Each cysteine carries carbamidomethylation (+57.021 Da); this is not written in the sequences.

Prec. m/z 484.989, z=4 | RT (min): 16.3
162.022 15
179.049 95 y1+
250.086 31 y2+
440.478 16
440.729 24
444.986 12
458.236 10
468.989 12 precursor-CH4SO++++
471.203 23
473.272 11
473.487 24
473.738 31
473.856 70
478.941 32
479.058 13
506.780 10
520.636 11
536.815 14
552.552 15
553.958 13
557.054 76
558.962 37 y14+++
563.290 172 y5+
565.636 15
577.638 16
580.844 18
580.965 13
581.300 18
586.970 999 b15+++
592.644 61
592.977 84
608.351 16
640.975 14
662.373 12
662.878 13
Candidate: M[+15.9949]DRAKEERERGVTIAC
Probability: 0.85
Mods: oxidation on M1
Cleavages seen: 4 of 15
Peptide ends: one end was not made by the enzyme

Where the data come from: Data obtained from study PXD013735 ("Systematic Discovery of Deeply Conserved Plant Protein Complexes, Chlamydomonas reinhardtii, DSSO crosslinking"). The sample material stems from Chlamydomonas reinhardtii. The sample: run type: fraction series; strain: UTEX 90; material: whole-cell native extract; treatment: DSSO crosslinking (0.5 mM, 1 hour); extract: size exclusion chromatography fraction of native extract; fraction: SEC fraction 16. The sample was digested using chymotrypsin. Instrument: Orbitrap Fusion Lumos (fragmentation by CID).